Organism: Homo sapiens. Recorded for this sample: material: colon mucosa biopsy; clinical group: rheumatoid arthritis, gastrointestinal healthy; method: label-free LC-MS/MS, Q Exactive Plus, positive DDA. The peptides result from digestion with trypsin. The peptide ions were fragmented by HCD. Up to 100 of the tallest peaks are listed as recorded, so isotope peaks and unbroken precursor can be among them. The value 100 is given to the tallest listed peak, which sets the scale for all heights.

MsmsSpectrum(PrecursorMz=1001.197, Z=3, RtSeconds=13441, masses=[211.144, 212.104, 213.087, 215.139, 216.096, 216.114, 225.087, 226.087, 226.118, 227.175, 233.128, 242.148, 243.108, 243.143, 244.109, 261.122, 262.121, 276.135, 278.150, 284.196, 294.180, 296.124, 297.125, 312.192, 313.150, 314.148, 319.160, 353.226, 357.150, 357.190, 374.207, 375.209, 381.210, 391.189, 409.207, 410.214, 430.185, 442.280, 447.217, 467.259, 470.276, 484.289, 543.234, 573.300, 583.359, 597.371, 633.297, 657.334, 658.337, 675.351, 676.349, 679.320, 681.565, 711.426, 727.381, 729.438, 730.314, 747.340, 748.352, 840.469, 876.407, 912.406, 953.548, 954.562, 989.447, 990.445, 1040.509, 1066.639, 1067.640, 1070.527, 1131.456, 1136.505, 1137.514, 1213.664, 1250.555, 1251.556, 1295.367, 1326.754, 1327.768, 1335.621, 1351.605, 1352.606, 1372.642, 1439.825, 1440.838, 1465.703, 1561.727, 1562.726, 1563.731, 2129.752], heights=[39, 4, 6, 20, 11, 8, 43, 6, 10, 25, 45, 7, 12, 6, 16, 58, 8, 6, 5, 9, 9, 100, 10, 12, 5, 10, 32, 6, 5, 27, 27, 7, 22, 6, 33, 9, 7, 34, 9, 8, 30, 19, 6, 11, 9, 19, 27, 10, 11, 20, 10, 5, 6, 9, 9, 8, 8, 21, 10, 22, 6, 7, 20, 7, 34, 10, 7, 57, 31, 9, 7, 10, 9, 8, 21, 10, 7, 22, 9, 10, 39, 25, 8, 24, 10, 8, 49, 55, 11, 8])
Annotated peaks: 319.160 y3 +DGK, 447.217 y4 +Q, 633.297 y5 +W, 747.340 y6 +N, 989.447 y8 +NQ, 1136.505 y9 +F, 1250.555 y10 +N, 1351.605 y11 +T, 1561.727 y13 +PI, 227.175 b2 +LL, 284.196 b3 +G, 470.276 b4 +W, 583.359 b5 +I, 711.426 b6 +Q, 953.548 b8 +NK, 1066.639 b9 +I, 1326.754 b11 +PY, 1439.825 b12 +L, 430.185 y4-NH3, 730.314 y6-NH3, 442.280 a4, 294.180 int(PIT-H2O), 312.192 int(PIT), 357.150 int(NQN), 357.190 int(LGW), 374.207 int(IPY), 484.289 int(IQNK), 543.234 int(NQNW), 573.300 int(PITNF), 375.209 int(IPY) isotope, 990.445 y8 isotope, 1067.640 b9 isotope, 1137.514 y9 isotope, 1251.556 y10 isotope, 1327.768 b11 isotope, 1352.606 y11 isotope, 1440.838 b12 isotope, 1562.726 y13 isotope, 1563.731 y13 2nd isotope
Sequence: LLGWIQNKIPYLPITNFNQNWQDGK with an M+1 precursor (90%)
Theoretical neutral mass: 2999.5658 Da
Matched intensity: 52%
Cleavages seen: 17 of 24
Protein: Filamin-B (FLNB, O75369)
Organism: Homo sapiens
Observed mass: 3000.569 Da (M+1 peak)